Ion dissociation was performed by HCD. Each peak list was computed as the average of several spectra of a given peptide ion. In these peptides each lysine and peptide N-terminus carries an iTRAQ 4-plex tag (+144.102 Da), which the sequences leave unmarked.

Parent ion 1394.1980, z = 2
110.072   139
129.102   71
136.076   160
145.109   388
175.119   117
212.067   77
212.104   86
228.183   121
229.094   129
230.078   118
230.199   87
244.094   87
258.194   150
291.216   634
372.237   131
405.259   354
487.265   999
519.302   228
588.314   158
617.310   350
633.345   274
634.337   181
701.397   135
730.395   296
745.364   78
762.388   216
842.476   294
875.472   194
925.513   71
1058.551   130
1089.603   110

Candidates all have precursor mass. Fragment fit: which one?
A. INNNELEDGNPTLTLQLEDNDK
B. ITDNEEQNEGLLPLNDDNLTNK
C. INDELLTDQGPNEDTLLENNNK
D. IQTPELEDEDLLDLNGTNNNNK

Answer C: INDELLTDQGPNEDTLLENNNK.

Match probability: 0.99
Peak labels: whole tag 145.109, internal-PN 212.104, internal-NN 229.094, internal-ND 230.078, a1 230.199, internal-DQ 244.094, b1 258.194, y1 291.216, b2 372.237, y2 405.259, b3 487.265, y3 519.302, y4 633.345, y4 M+1 634.337, y5-NH3 745.364, y5 762.388, b6 842.476, y6 875.472, b7-H2O 925.513, b8 1058.551, y8 1089.603